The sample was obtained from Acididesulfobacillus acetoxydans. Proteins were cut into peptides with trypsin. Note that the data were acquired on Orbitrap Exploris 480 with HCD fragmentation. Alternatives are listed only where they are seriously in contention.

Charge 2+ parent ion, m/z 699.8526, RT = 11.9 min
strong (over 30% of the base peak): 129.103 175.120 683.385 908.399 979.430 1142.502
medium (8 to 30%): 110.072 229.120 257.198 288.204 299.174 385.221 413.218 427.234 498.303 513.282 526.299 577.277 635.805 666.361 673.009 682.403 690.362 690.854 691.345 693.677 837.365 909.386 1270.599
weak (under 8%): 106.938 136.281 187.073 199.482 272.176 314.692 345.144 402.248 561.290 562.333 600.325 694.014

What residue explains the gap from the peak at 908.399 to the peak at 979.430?
The distance between the peaks is 71.031, which fits the residue mass of alanine (A), 71.037.

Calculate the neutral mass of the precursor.
In daltons, 1397.691, from (m/z − 1.00728) × 2.

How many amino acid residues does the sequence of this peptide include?
12 residues in total.

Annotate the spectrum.
y1 +R (175.120), y5 (577.277), y7 +ME (837.365), y8 +A (908.399), y9 +A (979.430), y10 +Y (1142.502), y11 +K (1270.599), y11²⁺ (635.805), b2 +KK (257.198), b5 +YAA (562.333), y6-NH3²⁺ (345.144), b3-H2O (402.248), precursor-H2O²⁺ (690.854), precursor-NH3²⁺ (691.345)

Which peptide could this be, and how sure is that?
KKYAAMEAEMAR, probability 99%

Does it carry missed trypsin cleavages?
It contains 2, located after K1 and K2.

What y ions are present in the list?
y1, y5, y7, y8, y9, y10 and y11.

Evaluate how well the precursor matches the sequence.
Computed m/z 699.8470, giving +7.9 ppm error.

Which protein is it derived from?
Formiminotransferase-cyclodeaminase protein (DEACI_0866, A0A8S0WLW6), residues 49 to 60.